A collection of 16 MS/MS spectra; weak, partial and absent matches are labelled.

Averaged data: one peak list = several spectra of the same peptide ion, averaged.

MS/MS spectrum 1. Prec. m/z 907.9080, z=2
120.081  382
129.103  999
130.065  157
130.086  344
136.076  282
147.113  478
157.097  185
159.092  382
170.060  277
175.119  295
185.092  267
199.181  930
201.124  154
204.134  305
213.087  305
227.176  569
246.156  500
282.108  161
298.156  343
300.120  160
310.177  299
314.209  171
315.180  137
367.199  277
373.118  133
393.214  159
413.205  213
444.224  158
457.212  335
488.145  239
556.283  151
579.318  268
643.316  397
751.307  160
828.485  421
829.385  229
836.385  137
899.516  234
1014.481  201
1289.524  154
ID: LLSPDC[Carbamidomethyl]DNAWSVM[Oxidation]YK 99%
Bond coverage: 10 of 14
Peak annotations:
129.103,y1-H2O
199.181,a2
227.176,b2
147.113,y1
643.316,y5
159.092,W immonium
130.086,y1-NH3
457.212,y3
213.087,int(PD)
310.177,y2
136.076,Y immonium
579.318,y5-CH4SO
185.092,int(SP)
488.145,int(PDC[Carbamidomethyl]D)
829.385,y6
413.205,int(LSPD)
1014.481,y8
157.097,int(SP-CO)
314.209,b3
282.108,int(SPD-H2O)
751.307,y12^2
300.120,int(SPD)
393.214,y3-CH4SO
444.224,int(AWSV)
1289.524,y10
201.124,int(LS)
556.283,y4
373.118,int(PDC[Carbamidomethyl])

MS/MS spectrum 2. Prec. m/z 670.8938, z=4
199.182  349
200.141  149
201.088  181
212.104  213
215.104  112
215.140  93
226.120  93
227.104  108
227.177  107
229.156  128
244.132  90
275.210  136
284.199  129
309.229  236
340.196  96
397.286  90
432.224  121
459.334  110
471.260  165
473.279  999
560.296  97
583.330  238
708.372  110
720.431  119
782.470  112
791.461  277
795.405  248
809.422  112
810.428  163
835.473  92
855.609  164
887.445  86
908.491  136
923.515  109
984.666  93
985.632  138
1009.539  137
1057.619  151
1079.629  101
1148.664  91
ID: LLPN[Deamidated]KPVEVIDSLLYGKVDGLGVLK 60%
Peak annotations:
199.182,a2
1057.619,y20^2
200.141,y4-NH3^2
985.632,y10
782.470,y8-H2O
227.177,b2
1148.664,y11

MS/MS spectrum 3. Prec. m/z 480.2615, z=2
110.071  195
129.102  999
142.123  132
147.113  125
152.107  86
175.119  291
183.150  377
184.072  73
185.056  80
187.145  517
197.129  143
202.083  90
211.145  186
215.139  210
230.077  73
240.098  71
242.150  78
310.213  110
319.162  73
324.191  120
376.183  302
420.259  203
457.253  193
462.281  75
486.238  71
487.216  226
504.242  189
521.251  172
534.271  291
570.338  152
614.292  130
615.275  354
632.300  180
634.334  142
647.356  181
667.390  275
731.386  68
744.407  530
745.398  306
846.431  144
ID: LTIQQGGDK 99%
Bond coverage: 7 of 8
Peak annotations:
129.102,y1-H2O
187.145,a2
615.275,y6-NH3
376.183,y4
487.216,y5-NH3
215.139,b2
504.242,y5
632.300,y6
846.431,y8
197.129,b2-H2O
614.292,y6-H2O
147.113,y1
310.213,b3-H2O
319.162,y3
230.077,int(GGD)

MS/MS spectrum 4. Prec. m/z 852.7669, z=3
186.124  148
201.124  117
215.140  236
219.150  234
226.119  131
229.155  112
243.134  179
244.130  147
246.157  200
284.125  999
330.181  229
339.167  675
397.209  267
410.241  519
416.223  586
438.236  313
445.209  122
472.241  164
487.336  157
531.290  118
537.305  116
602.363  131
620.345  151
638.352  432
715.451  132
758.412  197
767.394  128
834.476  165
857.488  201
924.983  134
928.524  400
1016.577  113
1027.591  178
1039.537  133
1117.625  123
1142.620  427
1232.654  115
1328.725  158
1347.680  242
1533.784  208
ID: LSFMTQTTLSVDDTSDVIDALRK 99%
Bond coverage: 11 of 22
Peak annotations:
1347.680,y12
330.181,b3-H2O
1533.784,y14
487.336,y4
924.983,y17^2
1039.537,y19^2
715.451,y6
602.363,y5
767.394,y14^2
1117.625,y10
201.124,b2
1232.654,y11
1016.577,y9

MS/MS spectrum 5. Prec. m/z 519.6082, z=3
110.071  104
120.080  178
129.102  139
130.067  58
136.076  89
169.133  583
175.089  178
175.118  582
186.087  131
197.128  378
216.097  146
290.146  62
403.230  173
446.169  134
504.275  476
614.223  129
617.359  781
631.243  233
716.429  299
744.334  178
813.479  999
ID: MAN[Deamidated]QANIPVITLDR 85% / MANQAN[Deamidated]IPVITLDR 15%
Bond coverage: 9 of 13
Peak annotations (top candidate):
813.479,y7
617.359,y5
169.133,int(PV-CO)
175.118,y1
504.275,y4
197.128,int(PV)
716.429,y6
631.243,b6
744.334,b7
175.089,a2
403.230,y3
446.169,b4
186.087,int(AN)
614.223,b6-NH3
290.146,y2

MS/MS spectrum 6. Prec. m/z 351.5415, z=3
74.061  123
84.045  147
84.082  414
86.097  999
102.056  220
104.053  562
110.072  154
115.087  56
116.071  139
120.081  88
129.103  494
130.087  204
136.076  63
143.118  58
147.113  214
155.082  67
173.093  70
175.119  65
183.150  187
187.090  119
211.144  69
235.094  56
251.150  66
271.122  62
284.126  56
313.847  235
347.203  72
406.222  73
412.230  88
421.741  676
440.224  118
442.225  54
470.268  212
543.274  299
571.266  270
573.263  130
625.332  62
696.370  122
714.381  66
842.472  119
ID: LPPERELAK 90%
Bond coverage: 3 of 8
Peak annotations:
86.097,L/I immonium
421.741,y7^2
129.103,y1-H2O
84.082,K-NH3 immonium
313.847,y8^3
102.056,E immonium
147.113,y1
470.268,y8^2
130.087,y1-NH3
183.150,a2
84.045,E-H2O immonium
74.061,y1^2
696.370,int(PERELA)
842.472,y7
211.144,b2
625.332,int(PEREL)

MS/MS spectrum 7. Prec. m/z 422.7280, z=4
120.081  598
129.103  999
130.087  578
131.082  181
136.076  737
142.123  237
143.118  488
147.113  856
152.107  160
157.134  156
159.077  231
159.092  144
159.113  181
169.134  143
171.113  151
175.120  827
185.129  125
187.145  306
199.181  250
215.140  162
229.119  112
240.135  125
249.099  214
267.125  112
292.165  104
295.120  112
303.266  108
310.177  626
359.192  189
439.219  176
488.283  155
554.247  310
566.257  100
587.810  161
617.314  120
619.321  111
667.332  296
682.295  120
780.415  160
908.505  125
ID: LTGLEHEKLLDEYK 99%
Bond coverage: 7 of 13
Peak annotations:
129.103,y1-H2O
147.113,y1
136.076,Y immonium
310.177,y2
130.087,y1-NH3
143.118,int(GL-CO)
554.247,y4
187.145,a2
667.332,y5
159.077,int(TG)
131.082,int(TG-CO)
439.219,y3
215.140,b2
587.810,y9^2
171.113,int(GL)
229.119,int(LD)
292.165,y2-H2O

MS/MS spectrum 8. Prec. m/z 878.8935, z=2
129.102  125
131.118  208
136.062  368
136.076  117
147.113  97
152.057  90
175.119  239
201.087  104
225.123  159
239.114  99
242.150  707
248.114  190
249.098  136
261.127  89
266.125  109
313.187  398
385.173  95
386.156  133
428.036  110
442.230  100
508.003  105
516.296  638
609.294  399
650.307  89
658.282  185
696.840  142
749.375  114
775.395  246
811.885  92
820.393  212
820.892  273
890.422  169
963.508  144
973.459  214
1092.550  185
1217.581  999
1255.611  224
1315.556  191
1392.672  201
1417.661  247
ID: LQAEPFT[Phospho]DC[Carbamidomethyl]VPMLR 99%
Bond coverage: 7 of 13
Peak annotations:
1217.581,y10-H3PO4
242.150,b2
516.296,y4
609.294,y10-H3PO4^2
313.187,b3
1417.661,y12-H3PO4
775.395,y6
175.119,y1
973.459,y8-H3PO4
1315.556,y10
658.282,y10^2
890.422,y7
225.123,b2-NH3
201.087,int(AE)
442.230,b4

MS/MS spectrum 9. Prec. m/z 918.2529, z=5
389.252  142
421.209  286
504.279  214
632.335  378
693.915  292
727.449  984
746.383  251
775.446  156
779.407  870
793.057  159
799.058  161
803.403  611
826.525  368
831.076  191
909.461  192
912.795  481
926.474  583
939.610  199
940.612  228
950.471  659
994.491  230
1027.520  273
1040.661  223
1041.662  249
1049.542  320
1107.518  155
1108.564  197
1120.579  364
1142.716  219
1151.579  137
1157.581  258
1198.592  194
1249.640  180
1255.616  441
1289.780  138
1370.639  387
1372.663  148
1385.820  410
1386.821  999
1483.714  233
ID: LVQQLAHQGHC[Carbamidomethyl]DADALHVSLN[Deamidated]SIIDMNPSSTLAVFGGSEANLR 35% / LVQQLAHQGHC[Carbamidomethyl]DADALHVSLNSIIDMN[Deamidated]PSSTLAVFGGSEANLR 20%
Peak annotations (top candidate):
950.471,y9
803.403,y8
1255.616,b11-NH3
1370.639,b12-NH3
1120.579,y11
1049.542,y10
746.383,y7

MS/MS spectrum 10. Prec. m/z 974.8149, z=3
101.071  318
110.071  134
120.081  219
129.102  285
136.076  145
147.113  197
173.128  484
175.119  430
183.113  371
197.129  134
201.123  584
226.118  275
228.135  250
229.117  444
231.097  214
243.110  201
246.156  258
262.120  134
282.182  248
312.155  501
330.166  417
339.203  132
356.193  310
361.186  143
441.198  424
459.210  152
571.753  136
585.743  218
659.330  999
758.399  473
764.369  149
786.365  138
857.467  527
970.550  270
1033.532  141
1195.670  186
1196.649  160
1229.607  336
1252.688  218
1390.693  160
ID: LNQMVN[Deamidated]FLQSQFNKPSAEEQDAAALK 30% / LNQMVNFLQSQFN[Deamidated]KPSAEEQDAAALK 25%
Peak annotations (top candidate):
1229.607,y12
101.071,Q immonium
356.193,b3
129.102,y1-H2O
228.135,b2
120.081,F immonium
147.113,y1

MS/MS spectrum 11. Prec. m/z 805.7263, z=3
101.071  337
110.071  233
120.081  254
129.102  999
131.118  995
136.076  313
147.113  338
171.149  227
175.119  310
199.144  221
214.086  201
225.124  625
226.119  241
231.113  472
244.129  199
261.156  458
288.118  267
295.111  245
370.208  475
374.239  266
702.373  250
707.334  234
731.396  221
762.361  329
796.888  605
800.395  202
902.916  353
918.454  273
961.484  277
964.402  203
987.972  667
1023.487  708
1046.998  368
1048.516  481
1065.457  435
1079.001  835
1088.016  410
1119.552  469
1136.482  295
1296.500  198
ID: LQQAGIDVSHGLMM[Oxidation]SEAEQLNK 80% / LQQAGIDVSHGLM[Oxidation]MSEAEQLNK 10%
Peak annotations (top candidate):
129.102,y1-H2O
1079.001,y20-NH3^2
1023.487,y19^2
987.972,y18^2
225.124,b2-NH3
370.208,b3
261.156,y2
902.916,y16^2
147.113,y1
101.071,Q immonium
918.454,y8
288.118,int(SEA)
374.239,y3
702.373,y6
110.071,H immonium
244.129,y2-NH3

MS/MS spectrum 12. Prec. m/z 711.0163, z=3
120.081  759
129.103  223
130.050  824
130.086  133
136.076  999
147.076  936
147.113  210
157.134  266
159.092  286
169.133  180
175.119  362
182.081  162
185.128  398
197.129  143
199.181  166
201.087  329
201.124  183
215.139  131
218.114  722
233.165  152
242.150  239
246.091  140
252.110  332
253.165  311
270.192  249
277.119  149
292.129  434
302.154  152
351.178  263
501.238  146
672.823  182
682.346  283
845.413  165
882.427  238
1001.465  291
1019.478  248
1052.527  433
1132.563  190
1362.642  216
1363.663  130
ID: LRPGEEYSSLTEYQFIAQ 90%
Bond coverage: 8 of 17
Peak annotations:
136.076,Y immonium
147.076,y1
130.050,y1-NH3
120.081,F immonium
218.114,y2
292.129,int(YQ)
185.128,int(IA)
175.119,b3-H2O^2
201.087,y2-NH3
253.165,b2-NH3
1001.465,b9-H2O
682.346,b6
157.134,int(IA-CO)
270.192,b2
1019.478,b9
1362.642,b12
1132.563,b10
201.124,int(SL)
672.823,b12-H2O^2
845.413,b7
501.238,b9-H2O^2
197.129,int(LT-H2O)
215.139,int(LT)
1363.663,b12 iso1

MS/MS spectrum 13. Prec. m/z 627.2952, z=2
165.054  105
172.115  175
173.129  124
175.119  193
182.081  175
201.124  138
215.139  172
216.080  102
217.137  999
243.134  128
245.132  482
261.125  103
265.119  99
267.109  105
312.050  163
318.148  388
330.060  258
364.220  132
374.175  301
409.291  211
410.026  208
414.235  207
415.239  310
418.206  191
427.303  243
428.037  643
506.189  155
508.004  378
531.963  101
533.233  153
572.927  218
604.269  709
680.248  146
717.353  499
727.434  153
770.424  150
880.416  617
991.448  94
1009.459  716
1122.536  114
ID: MLEYIADNER 99%
Bond coverage: 8 of 9
Peak annotations:
217.137,a2
1009.459,y8
604.269,y5
880.416,y7
717.353,y6
245.132,b2
374.175,b3
175.119,y1
418.206,y3
215.139,int(LE-CO)
533.233,y4
243.134,int(LE)
1122.536,y9
991.448,y8-H2O

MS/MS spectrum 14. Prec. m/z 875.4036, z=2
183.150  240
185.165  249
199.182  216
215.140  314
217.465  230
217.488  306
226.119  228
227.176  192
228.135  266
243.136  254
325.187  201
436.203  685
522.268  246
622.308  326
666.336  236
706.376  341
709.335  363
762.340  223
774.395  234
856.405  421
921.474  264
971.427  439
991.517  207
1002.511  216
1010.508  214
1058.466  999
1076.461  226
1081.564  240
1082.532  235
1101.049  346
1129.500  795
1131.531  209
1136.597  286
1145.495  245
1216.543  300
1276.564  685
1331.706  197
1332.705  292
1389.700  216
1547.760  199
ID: MASALFASDFSSVSSDK 99%
Bond coverage: 9 of 16
Peak annotations:
1058.466,y10
1129.500,y11
436.203,y4
1276.564,y12
971.427,y9
856.405,y8
709.335,y7
622.308,y6
1547.760,y15

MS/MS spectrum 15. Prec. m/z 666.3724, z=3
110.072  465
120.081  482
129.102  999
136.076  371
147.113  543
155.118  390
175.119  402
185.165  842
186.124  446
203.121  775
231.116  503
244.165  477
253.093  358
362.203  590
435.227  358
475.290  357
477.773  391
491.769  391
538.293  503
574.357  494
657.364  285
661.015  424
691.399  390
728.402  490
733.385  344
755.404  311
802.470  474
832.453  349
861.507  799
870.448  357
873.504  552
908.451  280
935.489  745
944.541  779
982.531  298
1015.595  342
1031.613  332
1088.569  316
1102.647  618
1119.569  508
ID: LNRLEENLAAADIVLSQK 99%
Bond coverage: 10 of 17
Peak annotations:
129.102,y1-H2O
944.541,y9
362.203,y3
873.504,y8
147.113,y1
574.357,y5
802.470,y7
491.769,b8^2
435.227,b7^2
475.290,y4
755.404,b6
982.531,b8

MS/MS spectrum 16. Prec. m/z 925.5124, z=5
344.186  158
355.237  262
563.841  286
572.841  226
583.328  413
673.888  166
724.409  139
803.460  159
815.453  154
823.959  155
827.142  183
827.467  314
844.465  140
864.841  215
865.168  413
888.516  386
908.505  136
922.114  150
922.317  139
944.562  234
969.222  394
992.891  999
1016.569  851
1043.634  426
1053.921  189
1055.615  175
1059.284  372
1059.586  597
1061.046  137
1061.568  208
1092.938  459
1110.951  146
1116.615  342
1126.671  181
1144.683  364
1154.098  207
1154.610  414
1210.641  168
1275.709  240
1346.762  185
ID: LTTVRYPIVTMATQAAELALALADNRPLPEITN[Deamidated]VFSPTLVRR 85% / LTTVRYPIVTMATQAAELALALADN[Deamidated]RPLPEITNVFSPTLVRR 5%
Bond coverage: 11 of 41
Peak annotations (top candidate):
1059.586,y29^3
1043.634,b9
865.168,y23^3
1144.683,b10
827.467,y22^3
563.841,b10-H2O^2
1275.709,b11
944.562,b8
572.841,b10^2
1346.762,b12
1126.671,b10-H2O
1055.615,y18^2
673.888,b12^2
344.186,int(EIT)
823.959,b15^2
815.453,y14^2
922.114,prec-NH3^5
724.409,b13^2
922.317,prec-NH3^5 iso1

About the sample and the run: The sample was prepared from Escherichia coli. Method used for fragmentation: HCD.